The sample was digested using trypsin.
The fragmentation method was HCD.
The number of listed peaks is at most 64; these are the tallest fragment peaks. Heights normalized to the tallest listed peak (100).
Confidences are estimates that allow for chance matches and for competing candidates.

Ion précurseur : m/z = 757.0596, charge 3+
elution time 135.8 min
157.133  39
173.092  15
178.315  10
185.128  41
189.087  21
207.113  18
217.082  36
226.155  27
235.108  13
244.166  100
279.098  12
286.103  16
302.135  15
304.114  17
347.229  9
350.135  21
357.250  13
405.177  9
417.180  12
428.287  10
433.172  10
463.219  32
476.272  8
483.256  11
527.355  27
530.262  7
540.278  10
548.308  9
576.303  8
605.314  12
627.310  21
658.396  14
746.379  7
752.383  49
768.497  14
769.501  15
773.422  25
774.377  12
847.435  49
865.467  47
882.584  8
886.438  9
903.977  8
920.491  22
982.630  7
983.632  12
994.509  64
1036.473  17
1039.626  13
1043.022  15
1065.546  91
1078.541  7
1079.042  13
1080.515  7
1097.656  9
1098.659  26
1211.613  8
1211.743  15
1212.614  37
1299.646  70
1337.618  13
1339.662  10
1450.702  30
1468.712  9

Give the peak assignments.
244.17 y2+ +PK; 357.25 y3+ +I; 428.29 y4+ +A; 527.36 y5+ +V; 658.40 y6+ +M; 773.42 y7+ +D; 920.49 y8+ +F; 1211.61 y11+ +GSF; 1339.66 y13+ +GA; 1468.71 y14+ +E; 847.44 y16++ +PK; 903.98 y17++ +I; 1043.02 y19++ +YD; 1078.54 y20++ +A; 185.13 b2+ +IA; 463.22 b4+ +YD; 576.30 b5+ +I; 226.16 y2-H2O+; 1450.70 y14-H2O+; 157.13 a2+; 548.31 a5+; 350.14 internal-AYD; 417.18 internal-DMVA; 483.26 internal-PKEGA; 540.28 internal-PKEGAG; 1079.04 y20++ isotope

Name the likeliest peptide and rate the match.
IAYDIPKEGAGSFFDMVAIPK, confident, 99%
Apparently also in the isolation window: TAELDTLLQPLGIK/2 at m/z 756.44, with 173.09 b2+; 302.14 b3+; 768.50 y7+; 982.63 y9+; 1097.66 y10+